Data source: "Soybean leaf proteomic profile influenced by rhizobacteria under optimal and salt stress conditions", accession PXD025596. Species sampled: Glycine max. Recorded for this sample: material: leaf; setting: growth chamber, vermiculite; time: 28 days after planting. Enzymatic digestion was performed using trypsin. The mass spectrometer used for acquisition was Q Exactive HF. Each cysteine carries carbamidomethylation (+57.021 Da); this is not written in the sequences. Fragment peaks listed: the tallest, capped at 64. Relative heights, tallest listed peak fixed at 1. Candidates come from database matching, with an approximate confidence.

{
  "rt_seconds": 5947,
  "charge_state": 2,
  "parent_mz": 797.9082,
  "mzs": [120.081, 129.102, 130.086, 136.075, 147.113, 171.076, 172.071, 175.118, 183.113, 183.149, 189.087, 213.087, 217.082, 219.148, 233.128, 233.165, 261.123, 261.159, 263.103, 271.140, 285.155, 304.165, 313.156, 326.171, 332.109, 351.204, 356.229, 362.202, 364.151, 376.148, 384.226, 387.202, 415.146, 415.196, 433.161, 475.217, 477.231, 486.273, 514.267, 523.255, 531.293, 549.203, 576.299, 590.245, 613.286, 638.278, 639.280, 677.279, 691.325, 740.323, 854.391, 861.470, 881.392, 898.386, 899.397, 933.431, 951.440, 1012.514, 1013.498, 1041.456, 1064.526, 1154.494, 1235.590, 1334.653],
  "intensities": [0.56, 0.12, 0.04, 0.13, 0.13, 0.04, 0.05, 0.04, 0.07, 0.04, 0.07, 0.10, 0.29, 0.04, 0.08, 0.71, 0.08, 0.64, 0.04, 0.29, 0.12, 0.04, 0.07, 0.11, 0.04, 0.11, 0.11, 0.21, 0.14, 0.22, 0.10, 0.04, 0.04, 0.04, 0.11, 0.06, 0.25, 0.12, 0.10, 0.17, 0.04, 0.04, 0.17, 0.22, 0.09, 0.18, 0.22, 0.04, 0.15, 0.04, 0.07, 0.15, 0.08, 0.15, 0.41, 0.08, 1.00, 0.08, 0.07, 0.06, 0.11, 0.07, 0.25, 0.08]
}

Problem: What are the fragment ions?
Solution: 147.113 (y1 +K), 362.202 (y3 +SQ), 477.231 (y4 +D), 576.299 (y5 +V), 691.325 (y6 +D), 854.391 (y7 +Y), 951.440 (y8 +P), 1064.526 (y9 +L), 1235.590 (y11 +GN), 1334.653 (y12 +V), 261.159 (b2 +LF), 531.293 (b5 +VGN), 129.102 (y1-H2O), 130.086 (y1-NH3), 933.431 (y8-H2O), 514.267 (b5-NH3), 233.165 (a2), 172.071 (internal GN), 233.128 (internal PY-CO), 261.123 (internal PY), 271.140 (internal VGN), 285.155 (internal GNL), 304.165 (internal FVG), 376.148 (internal PYD), 384.226 (internal VGNL), 475.217 (internal PYDV), 590.245 (internal PYDVD), 677.279 (internal PYDVDS), 120.081 (imm. F), 136.075 (imm. Y)

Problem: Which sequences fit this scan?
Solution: LFVGNLPYDVDSQK (very strong, 99%)